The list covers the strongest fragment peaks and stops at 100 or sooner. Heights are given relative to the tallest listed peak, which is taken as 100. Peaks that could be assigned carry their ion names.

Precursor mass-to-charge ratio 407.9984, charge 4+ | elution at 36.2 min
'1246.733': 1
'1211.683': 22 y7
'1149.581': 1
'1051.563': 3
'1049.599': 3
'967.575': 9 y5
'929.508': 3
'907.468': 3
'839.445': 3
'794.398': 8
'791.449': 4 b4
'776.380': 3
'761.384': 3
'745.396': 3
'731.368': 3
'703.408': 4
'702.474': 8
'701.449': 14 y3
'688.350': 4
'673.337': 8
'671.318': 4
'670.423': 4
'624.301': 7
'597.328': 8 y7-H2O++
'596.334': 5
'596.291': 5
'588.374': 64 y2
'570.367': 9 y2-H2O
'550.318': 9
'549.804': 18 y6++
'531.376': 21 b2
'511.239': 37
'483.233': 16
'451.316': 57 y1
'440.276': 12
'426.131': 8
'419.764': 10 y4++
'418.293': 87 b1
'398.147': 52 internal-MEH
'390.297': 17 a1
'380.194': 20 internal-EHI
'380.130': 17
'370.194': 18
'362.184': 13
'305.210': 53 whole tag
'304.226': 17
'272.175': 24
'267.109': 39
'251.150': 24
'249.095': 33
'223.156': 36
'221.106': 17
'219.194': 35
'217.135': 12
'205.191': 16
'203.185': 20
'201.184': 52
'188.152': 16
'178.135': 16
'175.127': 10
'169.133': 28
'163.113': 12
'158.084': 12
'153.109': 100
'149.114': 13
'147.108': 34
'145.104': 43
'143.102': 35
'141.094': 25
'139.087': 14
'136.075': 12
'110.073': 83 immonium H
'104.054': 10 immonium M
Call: (itraq8)-ILMEHIHK(itraq8) (0.99)
Mods: an iTRAQ 8-plex tag on the N-terminus and an iTRAQ 8-plex tag on K8 | Error: -3.0 ppm | Source protein: Large ribosomal subunit protein eL19 (RPL19, P84098) | Residues: 137-144 | Species: Homo sapiens

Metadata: Derived from Homo sapiens. Recorded for this sample: strain: Calu-3; material: cells. The proteins were cleaved with trypsin. Spectra were acquired on TripleTOF 5600.